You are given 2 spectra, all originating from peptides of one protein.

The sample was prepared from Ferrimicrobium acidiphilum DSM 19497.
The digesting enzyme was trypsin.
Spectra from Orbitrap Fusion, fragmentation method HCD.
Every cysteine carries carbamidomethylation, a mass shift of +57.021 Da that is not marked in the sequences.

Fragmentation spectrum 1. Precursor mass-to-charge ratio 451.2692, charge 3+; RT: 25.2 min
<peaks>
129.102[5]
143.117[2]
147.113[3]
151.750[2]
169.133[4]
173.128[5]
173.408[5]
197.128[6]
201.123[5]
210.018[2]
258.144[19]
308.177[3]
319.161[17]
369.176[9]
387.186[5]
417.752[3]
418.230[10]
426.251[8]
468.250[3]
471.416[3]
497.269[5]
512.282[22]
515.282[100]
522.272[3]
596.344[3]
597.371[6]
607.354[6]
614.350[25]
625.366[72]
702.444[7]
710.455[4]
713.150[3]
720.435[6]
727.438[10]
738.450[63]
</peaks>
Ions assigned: 129.102 = y1-H2O, 147.113 = y1, 169.133 = internal VP-CO, 197.128 = internal VP, 258.144 = y5^2+, 319.161 = y3, 369.176 = internal PVGD, 418.230 = y4, 497.269 = y5-H2O, 512.282 = b6, 515.282 = y5, 596.344 = y6-H2O, 597.371 = a7, 607.354 = b7-H2O, 614.350 = y6, 625.366 = b7, 710.455 = a8, 720.435 = b8-H2O, 727.438 = y7, 738.450 = b8
Leading candidate: KGTAPGLIVPVGDK
Probability: 0.99

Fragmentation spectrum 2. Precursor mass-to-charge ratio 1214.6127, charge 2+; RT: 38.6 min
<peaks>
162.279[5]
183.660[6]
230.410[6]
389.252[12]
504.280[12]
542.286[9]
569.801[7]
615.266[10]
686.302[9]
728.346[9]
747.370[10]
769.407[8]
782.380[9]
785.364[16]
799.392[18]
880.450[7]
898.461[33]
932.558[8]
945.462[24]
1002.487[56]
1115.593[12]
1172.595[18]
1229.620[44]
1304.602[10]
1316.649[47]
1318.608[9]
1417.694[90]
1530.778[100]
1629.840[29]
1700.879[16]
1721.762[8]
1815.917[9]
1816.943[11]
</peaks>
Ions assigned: 389.252 = y3, 504.280 = y4, 542.286 = b5, 728.346 = b7, 747.370 = y6, 799.392 = b8, 880.450 = b9-H2O, 898.461 = b9, 945.462 = y8, 1002.487 = y9, 1172.595 = y11, 1229.620 = y12, 1316.649 = y13, 1417.694 = y14, 1530.778 = y15, 1629.840 = y16, 1700.879 = y17, 1815.917 = y18
Leading candidate: LALEDADAVITSGGLGPTQDDITR
Probability: 0.99

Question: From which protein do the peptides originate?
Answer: CinA-like protein (cinA, A0A0D8FVT7).

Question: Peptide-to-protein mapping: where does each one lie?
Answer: LALEDADAVITSGGLGPTQDDITR (51-74), KGTAPGLIVPVGDK (127-140).

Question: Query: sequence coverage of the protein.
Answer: 38 of 413 residues (9%).